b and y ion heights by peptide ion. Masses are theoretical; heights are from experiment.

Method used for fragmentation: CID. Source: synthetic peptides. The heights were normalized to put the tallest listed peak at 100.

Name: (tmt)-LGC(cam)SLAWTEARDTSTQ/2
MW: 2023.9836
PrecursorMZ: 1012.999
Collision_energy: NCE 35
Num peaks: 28
343.254 8 b1
400.276 8 b2
560.306 11 b3
647.338 13 b4
689.833 8 y12²⁺
707.332 8 y6
733.350 8 y13²⁺
737.887 8 b11²⁺
760.422 32 b5
778.369 63 y7
795.401 100 b12²⁺
813.365 3 y14²⁺
831.460 53 b6
841.876 5 y15²⁺
845.925 11 b13²⁺
889.441 18 b14²⁺
907.412 11 y8
939.964 45 b15²⁺
1017.539 11 b7
1118.587 13 b8
1194.539 24 y10
1247.629 34 b9
1265.576 21 y11
1318.666 5 b10
1378.660 8 y12
1465.692 11 y13
1625.722 3 y14
1682.744 13 y15

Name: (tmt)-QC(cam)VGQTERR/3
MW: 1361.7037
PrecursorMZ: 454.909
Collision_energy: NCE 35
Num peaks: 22
166.114 93 y2²⁺
175.119 46 y1
230.635 14 y3²⁺
281.159 9 y4²⁺
331.220 11 y2
345.188 7 y5²⁺
358.229 19 b1
373.699 12 y6²⁺
423.233 26 y7²⁺
460.263 4 y3
503.248 25 y8²⁺
518.259 63 b2
561.310 16 y4
594.803 100 b8²⁺
617.328 32 b3
674.349 23 b4
689.369 2 y5
746.390 4 y6
802.408 7 b5
845.459 5 y7
903.456 4 b6
1032.498 53 b7

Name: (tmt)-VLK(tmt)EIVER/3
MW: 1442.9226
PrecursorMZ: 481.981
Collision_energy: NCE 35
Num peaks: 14
175.119 19 y1
329.239 5 b1
400.294 5 b3²⁺
403.230 2 y3
442.323 2 b2
464.815 49 b4²⁺
501.811 4 y6²⁺
516.314 10 y4
521.357 30 b5²⁺
558.353 13 y7²⁺
570.891 36 b6²⁺
635.413 100 b7²⁺
645.357 36 y5
1115.699 2 y7

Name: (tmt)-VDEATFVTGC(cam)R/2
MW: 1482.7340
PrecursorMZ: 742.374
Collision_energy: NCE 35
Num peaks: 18
329.239 22 b1
335.150 3 y2
392.171 7 y3
444.266 100 b2
493.219 10 y4
573.308 37 b3
592.287 8 y5
644.345 22 b4
745.393 6 b5
840.403 22 y7
892.461 42 b6
911.440 42 y8
991.530 46 b7
1040.483 100 y9
1092.578 18 b8
1149.599 6 b9
1155.510 62 y10
1309.630 12 b10

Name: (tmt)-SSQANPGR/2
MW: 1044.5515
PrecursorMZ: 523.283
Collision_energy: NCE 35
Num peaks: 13
175.119 11 y1
317.202 10 b1
329.193 20 y3
365.186 1 y7²⁺
404.234 5 b2
443.236 7 y4
514.273 75 y5
532.293 12 b3
603.330 22 b4
642.332 5 y6
717.373 100 b5
729.364 19 y7
871.447 26 b7

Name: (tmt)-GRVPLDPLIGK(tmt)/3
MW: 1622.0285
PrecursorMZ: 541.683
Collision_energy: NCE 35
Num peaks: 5
376.276 1 y1
433.297 5 y2
434.266 100 b6²⁺
546.381 1 y3
756.518 33 y5

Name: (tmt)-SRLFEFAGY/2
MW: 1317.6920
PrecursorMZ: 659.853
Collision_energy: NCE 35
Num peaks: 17
239.103 10 y2
310.140 3 y3
317.202 1 b1
431.753 82 b5²⁺
457.208 3 y4
473.303 7 b2
505.287 59 b6²⁺
540.806 90 b7²⁺
569.316 100 b8²⁺
586.387 4 b3
733.456 7 b4
846.403 11 y7
862.498 20 b5
1002.504 3 y8
1009.567 17 b6
1080.604 17 b7
1137.625 12 b8

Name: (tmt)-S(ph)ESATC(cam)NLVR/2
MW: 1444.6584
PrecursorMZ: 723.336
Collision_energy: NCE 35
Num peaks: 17
274.187 2 y2
387.271 3 y3
397.169 9 b1
501.314 6 y4
526.211 4 b2
613.243 4 b3
661.345 14 y5
684.280 100 b4
762.393 16 y6
785.328 2 b5
833.430 16 y7
920.462 25 y8
945.359 2 b6
1049.504 22 y9
1059.402 3 b7
1172.486 16 b8
1271.554 11 b9

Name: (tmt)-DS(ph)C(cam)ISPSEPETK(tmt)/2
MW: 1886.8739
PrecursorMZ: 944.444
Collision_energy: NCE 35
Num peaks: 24
345.197 16 b1
376.276 11 y1
460.250 1 y6²⁺
477.323 18 y2
512.195 7 b2
606.366 2 y3
608.835 1 y9²⁺
672.226 2 b3
688.850 3 y10²⁺
703.419 100 y4
772.349 2 y11²⁺
785.310 29 b4
832.461 9 y5
872.342 9 b5
919.493 8 y6
969.395 3 b6
1016.546 95 y7
1056.427 2 b7
1103.578 51 y8
1185.470 22 b8
1216.662 10 y9
1376.693 19 y10
1411.565 4 b10
1543.691 9 y11